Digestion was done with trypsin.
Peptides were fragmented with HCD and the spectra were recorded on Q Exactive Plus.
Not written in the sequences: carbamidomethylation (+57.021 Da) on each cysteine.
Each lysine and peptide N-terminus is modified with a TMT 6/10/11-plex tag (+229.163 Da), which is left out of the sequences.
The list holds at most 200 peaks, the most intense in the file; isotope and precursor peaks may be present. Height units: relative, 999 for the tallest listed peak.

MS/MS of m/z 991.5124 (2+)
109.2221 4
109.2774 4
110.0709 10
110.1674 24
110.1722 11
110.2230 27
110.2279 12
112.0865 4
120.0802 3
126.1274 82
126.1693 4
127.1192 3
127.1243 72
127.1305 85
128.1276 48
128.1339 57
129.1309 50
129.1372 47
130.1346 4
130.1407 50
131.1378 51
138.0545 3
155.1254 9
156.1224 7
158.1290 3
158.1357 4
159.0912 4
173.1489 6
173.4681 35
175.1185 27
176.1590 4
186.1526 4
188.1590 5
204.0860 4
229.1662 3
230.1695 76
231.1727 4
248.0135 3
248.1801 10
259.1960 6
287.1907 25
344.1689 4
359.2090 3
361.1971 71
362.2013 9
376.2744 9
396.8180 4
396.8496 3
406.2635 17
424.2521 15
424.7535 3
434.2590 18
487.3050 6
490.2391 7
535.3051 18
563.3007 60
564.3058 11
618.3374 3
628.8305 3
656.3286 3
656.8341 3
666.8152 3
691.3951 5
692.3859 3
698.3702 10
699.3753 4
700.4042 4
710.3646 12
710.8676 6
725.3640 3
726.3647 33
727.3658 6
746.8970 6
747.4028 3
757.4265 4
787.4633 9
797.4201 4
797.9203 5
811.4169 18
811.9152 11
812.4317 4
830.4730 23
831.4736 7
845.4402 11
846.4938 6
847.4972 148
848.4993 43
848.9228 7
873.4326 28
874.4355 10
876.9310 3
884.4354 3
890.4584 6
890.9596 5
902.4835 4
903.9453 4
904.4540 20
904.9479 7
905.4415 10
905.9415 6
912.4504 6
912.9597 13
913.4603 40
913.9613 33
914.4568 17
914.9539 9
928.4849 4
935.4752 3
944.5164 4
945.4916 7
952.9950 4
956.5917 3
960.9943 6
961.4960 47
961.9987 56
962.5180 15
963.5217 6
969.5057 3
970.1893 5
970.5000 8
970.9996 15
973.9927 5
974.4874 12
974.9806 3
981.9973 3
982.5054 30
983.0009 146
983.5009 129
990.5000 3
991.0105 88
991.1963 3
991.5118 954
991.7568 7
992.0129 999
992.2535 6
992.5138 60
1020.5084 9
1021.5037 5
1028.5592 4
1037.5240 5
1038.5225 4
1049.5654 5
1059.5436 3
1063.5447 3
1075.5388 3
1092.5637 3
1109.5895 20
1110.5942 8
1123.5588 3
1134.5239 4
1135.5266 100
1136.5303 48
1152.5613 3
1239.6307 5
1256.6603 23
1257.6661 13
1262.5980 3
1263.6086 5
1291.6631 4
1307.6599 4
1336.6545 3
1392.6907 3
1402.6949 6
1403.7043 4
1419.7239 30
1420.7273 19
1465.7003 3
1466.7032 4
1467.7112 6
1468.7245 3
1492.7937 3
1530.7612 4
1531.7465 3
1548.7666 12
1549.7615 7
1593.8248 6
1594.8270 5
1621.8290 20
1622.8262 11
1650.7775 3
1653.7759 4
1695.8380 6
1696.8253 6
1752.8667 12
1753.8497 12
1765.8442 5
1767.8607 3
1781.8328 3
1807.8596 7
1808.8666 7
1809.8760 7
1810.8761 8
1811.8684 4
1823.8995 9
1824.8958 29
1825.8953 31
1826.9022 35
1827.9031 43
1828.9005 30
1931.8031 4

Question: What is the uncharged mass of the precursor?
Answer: 1981.010 Da. Working: subtract the proton mass 1.00728 from the m/z, then multiply by 2.

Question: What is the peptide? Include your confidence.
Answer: GFEYFFDKEWR (0.99)

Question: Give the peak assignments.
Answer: 175.12: y1 +R, 361.20: y2 +W, 490.24: y3 +E, 847.50: y4 +K, 962.52: y5 +D, 1109.59: y6 +F, 1256.66: y7 +F, 628.83: y7^2, 1419.72: y8 +Y, 710.36: y8^2, 1548.77: y9 +E, 1695.84: y10 +F, 287.19: b1 +G, 434.26: b2 +F, 563.30: b3 +E, 726.36: b4 +Y, 873.43: b5 +F, 1020.51: b6 +F, 1135.53: b7 +D, 1492.79: b8 +K, 746.90: b8^2, 1621.83: b9 +E, 811.42: b9^2, 904.45: b10^2 +W, 344.17: y2-17, 830.47: y4-17, 944.52: y5-18, 945.49: y5-17, 1092.56: y6-17, 1239.63: y7-17, 1402.69: y8-17, 1530.76: y9-18, 259.20: a1, 406.26: a2, 535.31: a3, 698.37: a4, 845.44: a5, 1593.82: a9, 982.51: precursor-18^2, 983.00: precursor-17^2, 991.51: precursor^2, 487.31: int KE, 112.09: imm R-17, 120.08: imm F, 159.09: imm W, 230.17: cleaved tag, 126.13: reporter, 127.12: reporter, 127.12: reporter, 127.13: reporter, 128.13: reporter, 128.13: reporter, 129.13: reporter, 129.14: reporter, 130.13: reporter, 130.14: reporter, 131.14: reporter, 231.17: cleaved tag isotope, 362.20: y2 isotope, 564.31: b3 isotope, 699.38: a4 isotope, 710.87: y8^2 isotope, 727.37: b4 isotope, 747.40: b8^2 isotope, 811.92: b9^2 isotope, 831.47: y4-17 isotope, 848.50: y4 isotope, 874.44: b5 isotope, 904.95: b10^2 isotope, 905.44: b10^2 2nd isotope, 905.94: b10^2 3rd isotope, 963.52: y5 isotope, 983.50: precursor-17^2 isotope, 992.01: precursor^2 isotope, 992.51: precursor^2 2nd isotope, 1021.50: b6 isotope, 1110.59: y6 isotope, 1136.53: b7 isotope, 1257.67: y7 isotope, 1403.70: y8-17 isotope, 1420.73: y8 isotope, 1549.76: y9 isotope, 1594.83: a9 isotope, 1622.83: b9 isotope